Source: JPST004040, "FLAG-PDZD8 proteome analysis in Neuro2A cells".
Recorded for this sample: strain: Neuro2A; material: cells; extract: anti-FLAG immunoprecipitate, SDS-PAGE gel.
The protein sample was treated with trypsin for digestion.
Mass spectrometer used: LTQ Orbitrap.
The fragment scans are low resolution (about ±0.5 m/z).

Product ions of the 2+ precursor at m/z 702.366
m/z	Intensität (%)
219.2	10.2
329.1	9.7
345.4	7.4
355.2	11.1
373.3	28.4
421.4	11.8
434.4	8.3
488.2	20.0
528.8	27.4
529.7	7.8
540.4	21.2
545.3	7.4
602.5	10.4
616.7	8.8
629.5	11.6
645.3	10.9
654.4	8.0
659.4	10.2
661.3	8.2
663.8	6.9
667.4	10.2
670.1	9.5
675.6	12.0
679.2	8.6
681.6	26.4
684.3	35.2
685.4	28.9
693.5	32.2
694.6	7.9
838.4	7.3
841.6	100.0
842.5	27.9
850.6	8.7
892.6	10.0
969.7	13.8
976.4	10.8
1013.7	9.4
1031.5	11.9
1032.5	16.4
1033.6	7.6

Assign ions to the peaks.
y3 +TPR at 373.3, y4 +D at 488.2, y5 +K at 616.7, y7 +PK at 841.6, y7 2+ at 421.4, y8 +Q at 969.7, y9 2+ +S at 528.8, b2 +FA at 219.2, b9 at 1031.5, y3-H2O at 355.2, b5-H2O at 545.3, b9-H2O at 1013.7, p-H2O 2+ at 693.5, y7 isotope at 842.5

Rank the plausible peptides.
FAESQPKKDTPR
P(correct): 0.99
Lower-ranked matches: none found

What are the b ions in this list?
b2 and b9.

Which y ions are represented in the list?
y3, y4, y5, y7, y8 and y9.

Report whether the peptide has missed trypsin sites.
missed=2; after K7 and K8.

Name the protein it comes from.
Elongation factor 1-gamma (Eef1g, Q9D8N0), residues 221 to 232.